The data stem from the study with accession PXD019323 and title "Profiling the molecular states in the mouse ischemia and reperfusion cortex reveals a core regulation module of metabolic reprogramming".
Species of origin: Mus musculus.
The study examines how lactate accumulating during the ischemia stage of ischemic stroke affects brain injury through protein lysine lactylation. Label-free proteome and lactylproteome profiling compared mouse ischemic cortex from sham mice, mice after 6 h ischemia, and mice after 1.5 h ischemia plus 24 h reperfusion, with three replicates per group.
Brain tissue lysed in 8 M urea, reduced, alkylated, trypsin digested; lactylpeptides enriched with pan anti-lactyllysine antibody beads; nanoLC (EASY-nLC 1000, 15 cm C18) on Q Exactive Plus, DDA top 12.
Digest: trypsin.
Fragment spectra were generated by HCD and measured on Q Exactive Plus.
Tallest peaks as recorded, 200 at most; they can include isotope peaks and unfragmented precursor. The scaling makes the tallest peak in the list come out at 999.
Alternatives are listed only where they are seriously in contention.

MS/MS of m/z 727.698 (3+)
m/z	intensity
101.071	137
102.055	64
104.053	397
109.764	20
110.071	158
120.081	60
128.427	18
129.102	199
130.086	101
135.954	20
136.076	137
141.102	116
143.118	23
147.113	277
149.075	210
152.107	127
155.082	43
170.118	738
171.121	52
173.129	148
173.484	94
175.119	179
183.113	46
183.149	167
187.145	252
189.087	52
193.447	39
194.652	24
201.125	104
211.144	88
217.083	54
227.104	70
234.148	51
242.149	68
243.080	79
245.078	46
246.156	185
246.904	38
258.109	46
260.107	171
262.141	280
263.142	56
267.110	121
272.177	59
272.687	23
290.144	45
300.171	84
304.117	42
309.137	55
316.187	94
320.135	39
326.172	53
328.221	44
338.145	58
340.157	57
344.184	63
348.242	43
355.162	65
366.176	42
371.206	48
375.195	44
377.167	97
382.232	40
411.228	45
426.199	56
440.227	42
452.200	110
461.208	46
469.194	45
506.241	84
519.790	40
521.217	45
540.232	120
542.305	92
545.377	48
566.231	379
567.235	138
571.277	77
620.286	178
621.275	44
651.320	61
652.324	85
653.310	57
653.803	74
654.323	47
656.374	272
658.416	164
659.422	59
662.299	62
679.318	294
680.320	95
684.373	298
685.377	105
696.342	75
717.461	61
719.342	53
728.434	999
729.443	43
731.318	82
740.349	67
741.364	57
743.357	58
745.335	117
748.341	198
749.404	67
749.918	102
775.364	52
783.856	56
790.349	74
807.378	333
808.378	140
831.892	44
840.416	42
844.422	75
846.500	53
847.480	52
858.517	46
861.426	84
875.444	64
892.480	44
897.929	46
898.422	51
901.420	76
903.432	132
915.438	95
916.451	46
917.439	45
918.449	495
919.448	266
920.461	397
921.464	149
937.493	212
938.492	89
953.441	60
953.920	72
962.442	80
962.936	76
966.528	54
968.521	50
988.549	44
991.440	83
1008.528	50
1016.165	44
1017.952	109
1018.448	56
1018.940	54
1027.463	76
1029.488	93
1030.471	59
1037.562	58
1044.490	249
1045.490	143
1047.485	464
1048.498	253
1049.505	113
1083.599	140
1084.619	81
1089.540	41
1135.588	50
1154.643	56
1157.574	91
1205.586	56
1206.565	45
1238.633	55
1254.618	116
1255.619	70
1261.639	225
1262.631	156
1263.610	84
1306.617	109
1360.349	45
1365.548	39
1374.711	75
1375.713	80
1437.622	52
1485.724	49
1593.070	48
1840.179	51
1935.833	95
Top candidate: HEANNLQLK[hydroxyisobutyryl]EGLQNMEAR (probable, 90%)
PTMs: hydroxyisobutyrylation on K9
Formula: C90H149N29O32S
Calculated monoisotopic mass: 2180.0644 Da
Share of listed intensity explained: 35%
Bonds covered: 15 of 17
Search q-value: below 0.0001
Fragment annotation: 101.071 (Imm-Q), 102.055 (Imm-E), 104.053 (Imm-M), 110.071 (Imm-H), 175.119 (y1), 246.156 (y2), 267.110 (b2), 320.135 (b3-18), 338.145 (b3), 340.157 (b6^2+), 375.195 (y3), 506.241 (y4), 566.231 (b5), 567.235 (b5 M+1), 620.286 (y5), 651.320 (a6), 652.324 (b11-17^2+), 662.299 (b6-17), 679.318 (b6), 680.320 (b6 M+1), 731.318 (y6-17), 748.341 (y6), 790.349 (b7-17), 807.378 (b7), 808.378 (b7 M+1), 861.426 (y7), 901.420 (y8-17), 903.432 (b8-17), 918.449 (y8), 919.448 (y8 M+1), 920.461 (b8), 921.464 (b8 M+1), 1029.488 (y9-18), 1030.471 (y9-17), 1047.485 (y9), 1048.498 (y9 M+1), 1049.505 (y9 M+2), 1261.639 (y10), 1262.631 (y10 M+1), 1374.711 (y11), 1375.713 (y11 M+1), 1485.724 (y12-17)